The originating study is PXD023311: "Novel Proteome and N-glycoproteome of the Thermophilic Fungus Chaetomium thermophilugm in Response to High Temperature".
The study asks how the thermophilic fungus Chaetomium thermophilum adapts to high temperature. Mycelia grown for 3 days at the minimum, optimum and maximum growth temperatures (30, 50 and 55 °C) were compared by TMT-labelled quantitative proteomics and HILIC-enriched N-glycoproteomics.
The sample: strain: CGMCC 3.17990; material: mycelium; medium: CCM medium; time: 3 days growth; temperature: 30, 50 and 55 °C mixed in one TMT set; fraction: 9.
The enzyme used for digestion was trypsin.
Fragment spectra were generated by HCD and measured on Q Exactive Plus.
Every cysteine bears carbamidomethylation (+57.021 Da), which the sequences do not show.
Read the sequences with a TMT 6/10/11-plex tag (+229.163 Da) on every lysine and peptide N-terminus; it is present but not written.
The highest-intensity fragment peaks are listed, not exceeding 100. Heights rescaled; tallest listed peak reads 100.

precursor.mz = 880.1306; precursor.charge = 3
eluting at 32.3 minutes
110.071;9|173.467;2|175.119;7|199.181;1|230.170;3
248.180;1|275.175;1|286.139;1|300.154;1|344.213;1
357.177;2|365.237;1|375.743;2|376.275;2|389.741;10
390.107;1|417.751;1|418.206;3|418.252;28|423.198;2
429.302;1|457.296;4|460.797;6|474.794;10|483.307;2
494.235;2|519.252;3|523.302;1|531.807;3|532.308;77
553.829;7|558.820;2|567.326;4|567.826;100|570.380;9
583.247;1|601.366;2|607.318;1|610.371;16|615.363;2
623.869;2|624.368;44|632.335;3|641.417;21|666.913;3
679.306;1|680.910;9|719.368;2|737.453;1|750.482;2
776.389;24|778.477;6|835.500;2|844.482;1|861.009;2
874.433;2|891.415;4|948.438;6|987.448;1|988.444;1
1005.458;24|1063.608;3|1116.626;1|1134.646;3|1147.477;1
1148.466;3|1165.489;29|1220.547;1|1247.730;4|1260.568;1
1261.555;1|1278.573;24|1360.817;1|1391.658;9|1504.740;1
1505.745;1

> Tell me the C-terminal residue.
Residue: arginine (R).

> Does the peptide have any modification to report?
No, none.

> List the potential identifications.
NLIAHGIDALIICGGDGSLTGADR 0.99

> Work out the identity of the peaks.
| m/z | ion |
|---|---|
| 175.119 | y1+ |
| 418.206 | y4+ |
| 519.252 | y5+ |
| 632.335 | y6+ |
| 719.368 | y7+ |
| 776.389 | y8+ |
| 891.415 | y9+ |
| 948.438 | y10+ |
| 1005.458 | y11+ |
| 1165.489 | y12+ |
| 583.247 | y12++ |
| 1278.573 | y13+ |
| 1391.658 | y14+ |
| 1504.740 | y15+ |
| 344.213 | b1+ |
| 457.296 | b2+ |
| 570.380 | b3+ |
| 641.417 | b4+ |
| 778.477 | b5+ |
| 389.741 | b5++ |
| 835.500 | b6+ |
| 418.252 | b6++ |
| 474.794 | b7++ |
| 1063.608 | b8+ |
| 532.308 | b8++ |
| 1134.646 | b9+ |
| 567.826 | b9++ |
| 1247.730 | b10+ |
| 624.368 | b10++ |
| 1360.817 | b11+ |
| 680.910 | b11++ |
| 737.453 | b12++ |
| 987.448 | y11-H2O+ |
| 1147.477 | y12-H2O+ |
| 1148.466 | y12-NH3+ |
| 1260.568 | y13-H2O+ |
| 1261.555 | y13-NH3+ |
| 523.302 | b8-H2O++ |
| 1116.626 | b9-H2O+ |
| 558.820 | b9-H2O++ |
| 615.363 | b10-H2O++ |
| 429.302 | a2+ |
| 750.482 | a5+ |
| 286.139 | internal GID |
| 300.154 | internal IDA |
| 357.177 | internal GIDA |
| 390.107 | internal CGGD |
| 423.198 | internal HGID |
| 110.071 | imm(H) |
| 230.170 | whole tag |
| 988.444 | y11-H2O+ 13C |
| 1505.745 | y15+ 13C |

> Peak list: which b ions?
b1, b2, b3, b4, b5, b6, b7, b8, b9, b10, b11 and b12.

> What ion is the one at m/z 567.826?
The ion b9++ gives the peak at m/z 567.826; it corresponds to the first 9 residues (NLIAHGIDA), charge 2+.